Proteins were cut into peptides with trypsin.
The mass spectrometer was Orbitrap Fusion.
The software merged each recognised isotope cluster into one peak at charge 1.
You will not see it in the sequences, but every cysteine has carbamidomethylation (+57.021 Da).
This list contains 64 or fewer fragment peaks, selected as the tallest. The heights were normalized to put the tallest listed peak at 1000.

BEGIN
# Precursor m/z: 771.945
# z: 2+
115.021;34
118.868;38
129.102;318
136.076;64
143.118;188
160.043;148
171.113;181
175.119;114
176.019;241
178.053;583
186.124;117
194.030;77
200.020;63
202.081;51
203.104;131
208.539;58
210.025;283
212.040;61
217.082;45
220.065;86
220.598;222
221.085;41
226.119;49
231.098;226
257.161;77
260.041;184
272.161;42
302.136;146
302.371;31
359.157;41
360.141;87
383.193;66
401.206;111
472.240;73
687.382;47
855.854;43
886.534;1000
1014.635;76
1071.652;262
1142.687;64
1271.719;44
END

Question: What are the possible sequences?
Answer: AVTEAGKPITLTVSR
ID confidence: 99%

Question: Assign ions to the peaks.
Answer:
143.118,a2
171.113,b2
175.119,y1
257.161,int(AGK)
272.161,b3
302.136,int(TEA)
359.157,int(TEAG)
383.193,b4-H2O
401.206,b4
472.240,b5
886.534,y8
1014.635,y9
1071.652,y10
1142.687,y11
1271.719,y12

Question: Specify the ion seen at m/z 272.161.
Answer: The peak at m/z 272.161 is the ion b3, which here means the first 3 residues (AVT), charge 1+.

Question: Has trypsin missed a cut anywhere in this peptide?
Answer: It has none.